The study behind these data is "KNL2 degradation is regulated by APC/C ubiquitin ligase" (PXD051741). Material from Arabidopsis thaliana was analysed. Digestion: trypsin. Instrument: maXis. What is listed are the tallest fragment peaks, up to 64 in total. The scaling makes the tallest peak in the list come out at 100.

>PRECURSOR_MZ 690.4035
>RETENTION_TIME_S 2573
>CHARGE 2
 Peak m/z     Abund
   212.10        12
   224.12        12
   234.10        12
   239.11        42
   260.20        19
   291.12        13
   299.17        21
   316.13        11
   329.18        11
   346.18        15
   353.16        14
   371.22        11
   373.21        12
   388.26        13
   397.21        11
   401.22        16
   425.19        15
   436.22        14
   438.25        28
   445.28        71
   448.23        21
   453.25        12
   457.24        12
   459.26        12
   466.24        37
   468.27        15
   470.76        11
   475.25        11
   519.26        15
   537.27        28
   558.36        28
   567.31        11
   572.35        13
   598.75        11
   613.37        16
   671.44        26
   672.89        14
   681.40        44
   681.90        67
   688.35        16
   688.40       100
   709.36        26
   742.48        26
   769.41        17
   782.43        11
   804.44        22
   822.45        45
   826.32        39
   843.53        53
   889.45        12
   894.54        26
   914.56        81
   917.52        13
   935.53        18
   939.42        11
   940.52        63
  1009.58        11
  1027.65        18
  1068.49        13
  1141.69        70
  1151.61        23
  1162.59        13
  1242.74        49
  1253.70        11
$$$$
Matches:
1. HTNIATALLGQIK (99%)
Mods: none; Error: -0.6 ppm; Matched intensity: 62%; Observed mass: 1378.792 Da; Stretches of unproven order: I12-K13
Peak identities: 239.11 -> b2+; 260.20 -> y2+; 299.17 -> NIA internal; 329.18 -> TNI internal; 346.18 -> b7-H2O++; 353.16 -> b3+; 371.22 -> y3-NH3+; 388.26 -> y3+; 438.25 -> a4+; 445.28 -> y4+; 448.23 -> b4-H2O+; 459.26 -> b9-H2O++; 466.24 -> b4+; 468.27 -> b9++; 519.26 -> b5-H2O+; 537.27 -> b5+; 558.36 -> y5+; 613.37 -> y12-NH3++; 671.44 -> y6+; 681.40 -> precursor-H2O++; 681.90 -> precursor-NH3++; 709.36 -> b7+; 742.48 -> y7+; 804.44 -> b8-H2O+; 822.45 -> b8+; 843.53 -> y8+; 914.56 -> y9+; 917.52 -> b9-H2O+; 935.53 -> b9+; 1027.65 -> y10+; 1141.69 -> y11+; 1242.74 -> y12+